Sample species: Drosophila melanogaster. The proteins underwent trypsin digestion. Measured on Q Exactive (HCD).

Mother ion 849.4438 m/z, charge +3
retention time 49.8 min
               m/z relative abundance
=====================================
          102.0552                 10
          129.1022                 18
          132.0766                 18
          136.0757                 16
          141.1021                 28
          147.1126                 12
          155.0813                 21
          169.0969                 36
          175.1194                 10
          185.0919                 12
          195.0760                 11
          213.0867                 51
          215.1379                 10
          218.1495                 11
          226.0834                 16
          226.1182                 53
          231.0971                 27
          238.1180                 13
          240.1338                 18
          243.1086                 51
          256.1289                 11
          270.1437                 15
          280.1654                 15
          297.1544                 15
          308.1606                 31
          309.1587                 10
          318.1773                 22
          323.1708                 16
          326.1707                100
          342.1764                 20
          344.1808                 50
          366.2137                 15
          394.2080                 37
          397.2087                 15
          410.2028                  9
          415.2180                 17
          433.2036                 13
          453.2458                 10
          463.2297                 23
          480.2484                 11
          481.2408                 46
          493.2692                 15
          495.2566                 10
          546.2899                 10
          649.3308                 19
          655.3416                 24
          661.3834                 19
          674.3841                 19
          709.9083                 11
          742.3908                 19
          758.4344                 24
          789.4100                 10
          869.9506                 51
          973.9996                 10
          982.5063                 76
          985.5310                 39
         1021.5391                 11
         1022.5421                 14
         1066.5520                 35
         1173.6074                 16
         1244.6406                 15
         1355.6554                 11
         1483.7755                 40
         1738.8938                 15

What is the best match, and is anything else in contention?
ETLAPAPGAPSAPAAASTPVDKLDGNK
Reliability: 0.99

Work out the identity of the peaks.
102.0552 (a1), 129.1022 (y1-H2O), 141.1021 (AP-CO internal), 147.1126 (y1), 155.0813 (PG internal), 169.0969 (AP internal), 185.0919 (PS internal), 213.0867 (b2-H2O), 215.1379 (TL internal), 226.1182 (APG internal), 231.0971 (b2), 238.1180 (APS-H2O internal), 240.1338 (APA internal), 256.1289 (APS internal), 297.1544 (APGA internal), 318.1773 (y3), 323.1708 (PAPG internal), 326.1707 (b3-H2O), 344.1808 (b3), 394.2080 (PAPGA internal), 397.2087 (b4-H2O), 410.2028 (PGAPS internal), 415.2180 (b4), 433.2036 (y4), 481.2408 (PGAPSA internal), 493.2692 (y9^2), 495.2566 (PSAPAA internal), 546.2899 (y5), 674.3841 (y6), 742.3908 (y15^2), 789.4100 (y7), 869.9506 (y18^2), 973.9996 (y21-NH3^2), 982.5063 (y21^2), 985.5310 (y9), 1066.5520 (y23^2), 1173.6074 (y11), 1244.6406 (y12), 1483.7755 (y15), 1738.8938 (y18)